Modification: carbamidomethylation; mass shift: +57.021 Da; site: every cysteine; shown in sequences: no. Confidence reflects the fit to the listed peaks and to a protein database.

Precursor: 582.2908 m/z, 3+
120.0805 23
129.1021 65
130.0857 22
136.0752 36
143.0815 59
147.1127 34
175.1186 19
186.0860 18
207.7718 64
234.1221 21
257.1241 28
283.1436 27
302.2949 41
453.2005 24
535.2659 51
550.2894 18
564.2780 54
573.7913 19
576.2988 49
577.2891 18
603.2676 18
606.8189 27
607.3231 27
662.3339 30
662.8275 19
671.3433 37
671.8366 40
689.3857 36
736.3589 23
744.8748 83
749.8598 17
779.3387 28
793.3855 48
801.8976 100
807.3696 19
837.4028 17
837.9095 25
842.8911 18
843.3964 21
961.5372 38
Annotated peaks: 801.90 [y15++], 744.87 [y14++], 129.10 [y1-H2O], 143.08 [b2], 576.30 [y6], 793.39 [y15-NH3++], 961.54 [y10], 671.34 [y13++], 689.39 [y7], 147.11 [y1], 662.33 [y13-H2O++], 257.12 [b3], 607.32 [y12++ isotope], 606.82 [y12++], 120.08 [imm. F], 736.36 [y14-NH3++], 130.09 [y1-NH3], 662.83 [y13-NH3++], 186.09 [internal AN]
Matches:
  AANFENHSGKLGATAEK | almost certain
Modifications: none | Molecular formula: C74H117N23O26 | Monoisotopic mass: 1743.8540 Da | Matched intensity: 56% | Bond coverage: 8 of 16 | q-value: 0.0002 | Measured neutral mass: 1743.851 Da | Stretches of unproven order: N6-H7, S8-K10, G12-E16

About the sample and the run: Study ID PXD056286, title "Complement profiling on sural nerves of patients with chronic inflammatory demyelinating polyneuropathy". The sample originates from Homo sapiens. Sample conditions: material: sural nerve. Protease: trypsin. Instrument and fragmentation method: Q Exactive HF, HCD.